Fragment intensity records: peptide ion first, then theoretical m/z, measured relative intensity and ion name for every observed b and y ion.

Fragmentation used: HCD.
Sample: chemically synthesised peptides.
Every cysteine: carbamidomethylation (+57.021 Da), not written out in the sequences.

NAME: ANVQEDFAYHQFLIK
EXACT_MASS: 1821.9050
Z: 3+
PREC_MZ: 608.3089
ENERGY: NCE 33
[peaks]
147.113/33.01 (y1)
186.087/100.00 (b2)
260.197/22.00 (y2)
285.156/23.00 (b3)
373.281/7.00 (y3)
393.237/7.00 (y6++)
474.769/7.00 (y7++)
510.287/10.00 (y8++)
520.349/11.00 (y4)
583.821/14.00 (y9++)
641.335/12.00 (y10++)
648.408/14.00 (y5)
705.856/27.00 (y11++)
769.886/13.00 (y12++)
785.467/27.00 (y6)
819.420/10.00 (y13++)
948.530/17.00 (y7)
1019.567/12.00 (y8)
1166.636/6.00 (y9)
1281.663/7.00 (y10)
1410.705/5.00 (y11)

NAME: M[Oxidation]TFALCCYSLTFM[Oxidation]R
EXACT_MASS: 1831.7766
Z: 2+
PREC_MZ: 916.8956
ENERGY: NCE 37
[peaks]
175.119/21.00 (y1)
249.090/100.00 (b2)
322.154/6.00 (y2)
396.159/49.00 (b3)
467.196/18.99 (b4)
469.223/7.00 (y3)
570.270/11.00 (y4)
580.280/2.00 (b5)
683.354/4.00 (y5)
770.387/10.00 (y6)
933.450/8.00 (y7)
1093.480/8.00 (y8)
1253.511/12.00 (y9)
1366.595/3.00 (y10)
1437.632/5.00 (y11)

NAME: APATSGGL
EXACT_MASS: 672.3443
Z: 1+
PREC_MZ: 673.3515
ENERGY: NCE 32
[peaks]
132.102/13.00 (y1)
169.097/87.01 (b2)
240.134/60.99 (b3)
246.145/50.00 (y3)
333.177/35.01 (y4)
341.182/85.01 (b4)
428.214/34.01 (b5)
434.225/58.01 (y5)
485.235/27.00 (b6)
542.257/22.00 (b7)
602.314/100.00 (y7)

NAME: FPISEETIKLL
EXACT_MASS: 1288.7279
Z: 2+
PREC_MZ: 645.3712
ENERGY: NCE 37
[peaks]
132.102/13.00 (y1)
245.128/100.00 (b2)
245.186/54.00 (y2)
358.213/22.00 (b3)
373.281/68.99 (y3)
445.245/16.00 (b4)
486.365/11.00 (y4)
523.282/3.00 (b9++)
571.837/12.00 (y10++)
574.287/12.00 (b5)
579.824/4.00 (b10++)
587.413/6.00 (y5)
703.330/18.99 (b6)
716.455/7.00 (y6)
804.377/21.00 (b7)
845.498/6.00 (y7)
917.461/8.00 (b8)
932.530/38.99 (y8)
1045.614/30.00 (y9)
1142.667/3.00 (y10)
1158.641/2.00 (b10)

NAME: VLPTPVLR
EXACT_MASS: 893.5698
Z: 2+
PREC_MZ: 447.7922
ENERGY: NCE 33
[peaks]
175.119/13.00 (y1)
213.160/12.00 (b2)
242.666/14.00 (y4++)
288.203/3.00 (y2)
293.190/3.00 (y5++)
310.213/2.00 (b3)
341.716/12.00 (y6++)
387.271/3.00 (y3)
484.324/91.99 (y4)
585.372/17.00 (y5)
682.425/100.00 (y6)
795.509/1.00 (y7)

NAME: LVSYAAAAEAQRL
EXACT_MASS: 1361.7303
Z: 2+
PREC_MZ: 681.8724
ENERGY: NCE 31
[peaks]
213.160/62.99 (b2)
288.203/9.00 (y2)
300.192/28.00 (b3)
416.262/10.00 (y3)
463.255/3.00 (b4)
487.299/28.00 (y4)
532.280/2.00 (y10++)
534.292/6.00 (b5)
605.329/4.00 (b6)
616.341/35.01 (y5)
676.366/3.00 (b7)
687.378/64.99 (y6)
747.404/1.00 (b8)
758.416/79.98 (y7)
829.453/100.00 (y8)
900.490/77.00 (y9)
1063.553/24.00 (y10)
1150.585/97.02 (y11)
1249.654/3.00 (y12)

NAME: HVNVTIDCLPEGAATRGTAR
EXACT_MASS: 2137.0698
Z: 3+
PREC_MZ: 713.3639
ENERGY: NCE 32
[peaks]
175.119/5.00 (y1)
237.135/38.99 (b2)
351.178/5.00 (b3)
404.225/2.00 (y4)
430.738/7.00 (y9++)
450.246/6.00 (b4)
543.786/4.00 (y11++)
551.294/3.00 (b5)
680.344/28.00 (y13++)
703.840/3.00 (b13++)
737.857/11.00 (y14++)
779.405/2.00 (b7)
794.399/10.00 (y15++)
844.923/30.00 (y16++)
860.470/3.00 (y9)
894.457/17.00 (y17++)
896.444/2.00 (b17++)
939.435/2.00 (b8)
951.479/100.00 (y18++)
1001.013/24.00 (y19++)
1052.519/2.00 (b9)
1086.565/3.00 (y11)

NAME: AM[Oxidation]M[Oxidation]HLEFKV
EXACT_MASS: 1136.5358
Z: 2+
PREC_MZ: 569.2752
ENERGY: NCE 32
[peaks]
118.086/21.88 (y1)
219.080/35.42 (b2)
246.181/71.88 (y2)
393.250/35.42 (y3)
503.174/32.30 (b4)
510.736/13.54 (b8++)
522.292/18.75 (y4)
533.757/16.66 (y8++)
616.258/37.50 (b5)
635.376/20.84 (y5)
745.301/100.00 (b6)
772.435/29.17 (y6)
892.369/86.47 (b7)
919.471/29.17 (y7)

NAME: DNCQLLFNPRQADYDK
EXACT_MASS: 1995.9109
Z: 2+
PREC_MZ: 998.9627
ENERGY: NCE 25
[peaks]
147.113/16.66 (y1)
262.140/16.66 (y2)
425.203/50.00 (y3)
518.166/16.66 (b4)
631.250/50.00 (b5)
744.334/16.66 (b6)
884.428/33.33 (y14++)
941.449/100.00 (y15++)
992.480/66.65 (y8)
1106.522/50.00 (y9)
1253.591/33.33 (y10)
1366.675/16.66 (y11)

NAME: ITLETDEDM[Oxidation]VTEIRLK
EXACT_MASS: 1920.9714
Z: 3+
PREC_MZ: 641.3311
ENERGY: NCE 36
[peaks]
147.113/15.00 (y1)
215.139/95.02 (b2)
260.197/6.00 (y2)
380.240/3.00 (y6++)
416.298/35.01 (y3)
503.292/4.00 (y8++)
529.382/56.01 (y4)
625.326/7.00 (y10++)
658.425/37.01 (y5)
682.840/11.00 (y11++)
733.364/28.00 (y12++)
759.472/100.00 (y6)
797.885/12.00 (y13++)
854.427/11.00 (y14++)
858.541/38.99 (y7)
1005.576/17.00 (y8)
1120.603/12.00 (y9)
1249.646/7.00 (y10)

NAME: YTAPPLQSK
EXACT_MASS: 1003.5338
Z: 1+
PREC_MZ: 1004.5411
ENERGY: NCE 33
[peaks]
234.145/1.00 (y2)
362.203/5.00 (y3)
433.208/2.00 (b4)
475.287/2.00 (y4)
530.261/2.00 (b5)
572.340/15.00 (y5)
643.345/2.00 (b6)
669.393/100.00 (y6)
740.430/11.00 (y7)
771.404/6.00 (b7)
841.478/1.00 (y8)

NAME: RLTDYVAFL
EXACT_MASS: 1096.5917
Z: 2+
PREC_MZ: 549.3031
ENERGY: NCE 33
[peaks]
132.102/12.00 (y1)
279.170/31.01 (y2)
374.703/2.00 (b6++)
486.267/18.99 (b4)
649.330/37.01 (b5)
748.399/47.00 (b6)
819.436/100.00 (b7)
966.504/15.00 (b8)

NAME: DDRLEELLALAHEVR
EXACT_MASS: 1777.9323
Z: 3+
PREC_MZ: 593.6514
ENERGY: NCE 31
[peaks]
175.119/20.00 (y1)
231.061/2.00 (b2)
270.648/87.01 (y4++)
274.187/58.98 (y2)
306.167/68.99 (y5++)
315.148/3.00 (b5++)
362.709/66.99 (y6++)
379.669/21.00 (b6++)
387.162/4.00 (b3)
398.227/64.01 (y7++)
403.230/37.99 (y3)
436.211/39.99 (b7++)
454.769/26.00 (y8++)
492.753/39.99 (b8++)
500.246/3.00 (b4)
511.311/7.00 (y9++)
528.272/35.01 (b9++)
540.289/100.00 (y4)
575.833/2.00 (y10++)
584.814/4.00 (b10++)
611.326/99.02 (y5)
620.333/1.00 (b11++)
629.289/7.00 (b5)
640.354/2.00 (y11++)
688.862/4.00 (b12++)
696.896/2.00 (y12++)
724.410/47.00 (y6)
753.383/10.00 (b13++)
758.332/38.99 (b6)
795.447/47.00 (y7)
802.918/2.00 (b14++)
871.416/58.98 (b7)
908.531/10.00 (y8)
984.500/24.00 (b8)
1055.537/45.00 (b9)
1168.621/7.00 (b10)
1239.658/7.00 (b11)